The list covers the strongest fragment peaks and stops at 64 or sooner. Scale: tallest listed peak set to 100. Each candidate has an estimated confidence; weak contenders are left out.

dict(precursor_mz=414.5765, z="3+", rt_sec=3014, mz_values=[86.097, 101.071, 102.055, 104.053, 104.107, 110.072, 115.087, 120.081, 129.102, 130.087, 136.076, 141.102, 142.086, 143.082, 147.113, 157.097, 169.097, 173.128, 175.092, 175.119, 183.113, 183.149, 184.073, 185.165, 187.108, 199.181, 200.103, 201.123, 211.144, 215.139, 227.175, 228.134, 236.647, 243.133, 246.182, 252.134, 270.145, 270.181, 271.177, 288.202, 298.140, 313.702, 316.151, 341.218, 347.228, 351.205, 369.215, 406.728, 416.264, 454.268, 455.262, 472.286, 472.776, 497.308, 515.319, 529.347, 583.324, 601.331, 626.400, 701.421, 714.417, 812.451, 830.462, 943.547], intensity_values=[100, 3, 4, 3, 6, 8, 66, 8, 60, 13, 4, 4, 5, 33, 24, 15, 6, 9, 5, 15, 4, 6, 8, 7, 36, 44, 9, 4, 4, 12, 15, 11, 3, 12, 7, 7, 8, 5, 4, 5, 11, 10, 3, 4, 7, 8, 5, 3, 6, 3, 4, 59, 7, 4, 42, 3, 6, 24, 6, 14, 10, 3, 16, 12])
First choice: AAGVLEK(cm)PATVK 75%; alternatively other 25%
Explained peaks:
86.097 imm(L/I)
102.055 imm(E)
115.087 a2
129.102 y1-H2O
130.087 y1-NH3
141.102 int. PA-CO
143.082 b2
147.113 y1
157.097 int. GV
169.097 int. PA
200.103 b3
201.123 y4-NH3++
215.139 int. LE-CO
228.134 int. AGV
243.133 int. LE
246.182 y2
252.134 int. PAT-H2O
270.145 int. PAT
270.181 int. GVL
298.140 int. EK(cm)-H2O
316.151 int. EK(cm)
341.218 int. AGVL
347.228 y3
369.215 int. PATV
406.728 y7-H2O++
497.308 y5-H2O
515.319 y5
701.421 y6
812.451 y7-H2O
830.462 y7
943.547 y8

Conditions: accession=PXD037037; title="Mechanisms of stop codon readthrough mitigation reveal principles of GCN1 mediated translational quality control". Organisms in this study: Caenorhabditis elegans and Homo sapiens. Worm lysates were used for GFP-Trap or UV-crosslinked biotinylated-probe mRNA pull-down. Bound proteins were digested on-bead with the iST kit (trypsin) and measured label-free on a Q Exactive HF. Proteins were digested with trypsin. Run on Q Exactive HF, fragmented with HCD.